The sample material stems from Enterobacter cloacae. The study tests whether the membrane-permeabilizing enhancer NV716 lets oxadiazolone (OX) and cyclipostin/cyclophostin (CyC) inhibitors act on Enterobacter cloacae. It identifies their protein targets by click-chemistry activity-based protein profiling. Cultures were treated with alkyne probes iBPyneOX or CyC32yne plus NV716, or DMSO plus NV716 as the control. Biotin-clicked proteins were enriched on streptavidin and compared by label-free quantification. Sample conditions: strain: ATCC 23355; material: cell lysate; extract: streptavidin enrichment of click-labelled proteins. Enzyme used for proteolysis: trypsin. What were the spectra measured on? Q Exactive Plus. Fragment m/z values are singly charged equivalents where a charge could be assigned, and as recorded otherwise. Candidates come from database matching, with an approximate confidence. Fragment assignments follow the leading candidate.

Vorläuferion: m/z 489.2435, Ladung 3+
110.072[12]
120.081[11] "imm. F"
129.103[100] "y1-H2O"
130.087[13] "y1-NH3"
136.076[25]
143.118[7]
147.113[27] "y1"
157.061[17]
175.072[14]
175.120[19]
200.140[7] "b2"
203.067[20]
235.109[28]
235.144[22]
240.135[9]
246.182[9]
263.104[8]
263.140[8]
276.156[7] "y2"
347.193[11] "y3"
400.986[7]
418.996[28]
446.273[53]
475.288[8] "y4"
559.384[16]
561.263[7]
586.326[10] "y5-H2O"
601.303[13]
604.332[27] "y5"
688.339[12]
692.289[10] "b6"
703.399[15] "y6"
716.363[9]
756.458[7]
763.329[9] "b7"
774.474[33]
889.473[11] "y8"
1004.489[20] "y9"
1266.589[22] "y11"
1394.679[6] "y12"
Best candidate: AKDFDDAVEKAEK
Confidence in the match: 0.99
Could also be: none
Modified residues: none
Monoisotopic mass: 1464.7096 Da
Explained intensity: 45%
Backbone bonds with an ion: 11 of 12
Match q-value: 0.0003
Precursor neutral mass: 1464.709 Da